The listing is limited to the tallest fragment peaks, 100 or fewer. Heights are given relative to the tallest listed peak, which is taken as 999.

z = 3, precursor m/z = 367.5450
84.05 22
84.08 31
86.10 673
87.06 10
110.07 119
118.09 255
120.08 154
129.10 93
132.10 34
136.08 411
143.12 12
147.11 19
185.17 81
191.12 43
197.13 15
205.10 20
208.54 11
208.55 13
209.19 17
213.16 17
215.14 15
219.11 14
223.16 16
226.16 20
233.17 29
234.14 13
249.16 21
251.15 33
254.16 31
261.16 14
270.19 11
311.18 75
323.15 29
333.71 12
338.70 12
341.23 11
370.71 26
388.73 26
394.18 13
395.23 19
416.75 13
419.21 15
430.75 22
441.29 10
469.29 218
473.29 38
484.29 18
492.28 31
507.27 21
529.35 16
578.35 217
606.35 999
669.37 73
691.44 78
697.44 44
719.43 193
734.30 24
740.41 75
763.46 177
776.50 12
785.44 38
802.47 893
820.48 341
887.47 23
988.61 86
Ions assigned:
y1: 118.09
b2: 270.19
b3: 341.23
b4: 469.29
b5: 606.35
b6: 719.43
b7: 820.48
b8^2+: 492.28
b7-H2O: 802.47
a4: 441.29
a5: 578.35
a6: 691.44
internal-IT-H2O: 197.13
internal-IT: 215.14
internal-HI-CO: 223.16
internal-HI: 251.15
Imm-Q-NH3: 84.05
Imm-L/I: 86.10
Imm-H: 110.07
Imm-Y: 136.08
Peptide: RLAQHITYV
Match confidence: confident, 99%
Also possible: none found
Modified residues: none | Formula: C50H81N15O13 | Calculated monoisotopic mass: 1099.6138 Da | Precursor mass error: -0.6 ppm | Explained intensity: 74% | Organism: Homo sapiens | Residues whose order the peaks leave open: R1-L2

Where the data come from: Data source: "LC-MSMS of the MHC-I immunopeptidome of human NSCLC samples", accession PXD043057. Origin (species): Homo sapiens. The spectra come from peptides that were not subjected to protease digestion. Instrument used: orbitrap.